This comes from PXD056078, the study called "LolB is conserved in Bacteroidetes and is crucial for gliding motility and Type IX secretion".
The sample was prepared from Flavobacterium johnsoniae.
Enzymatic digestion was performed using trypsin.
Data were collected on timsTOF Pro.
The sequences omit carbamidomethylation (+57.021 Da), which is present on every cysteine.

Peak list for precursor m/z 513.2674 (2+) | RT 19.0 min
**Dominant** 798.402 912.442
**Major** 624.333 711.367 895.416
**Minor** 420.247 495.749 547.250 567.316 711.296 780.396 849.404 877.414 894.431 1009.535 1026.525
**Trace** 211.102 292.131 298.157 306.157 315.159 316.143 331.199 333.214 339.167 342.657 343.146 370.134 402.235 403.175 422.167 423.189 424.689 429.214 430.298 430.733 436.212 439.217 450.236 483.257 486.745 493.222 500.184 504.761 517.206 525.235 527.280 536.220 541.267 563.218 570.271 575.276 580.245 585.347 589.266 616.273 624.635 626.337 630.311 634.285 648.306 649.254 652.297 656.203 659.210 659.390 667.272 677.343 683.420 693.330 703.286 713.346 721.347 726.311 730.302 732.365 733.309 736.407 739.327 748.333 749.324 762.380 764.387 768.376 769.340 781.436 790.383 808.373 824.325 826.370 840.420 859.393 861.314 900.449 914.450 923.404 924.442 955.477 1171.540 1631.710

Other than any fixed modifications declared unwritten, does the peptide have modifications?
No.

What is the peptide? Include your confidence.
INSSGFSSVK
Chance of being right: 99%

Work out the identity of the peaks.
* 333.21 = y3
* 420.25 = y4
* 567.32 = y5
* 624.33 = y6
* 711.37 = y7
* 798.40 = y8
* 912.44 = y9
* 693.33 = b7
* 402.24 = y4-H2O
* 780.40 = y8-H2O
* 894.43 = y9-H2O
* 895.42 = y9-NH3
* 589.27 = b6-NH3
* 504.76 = precursor-NH3(2+)
* 292.13 = internal-SGF

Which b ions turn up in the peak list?
b7.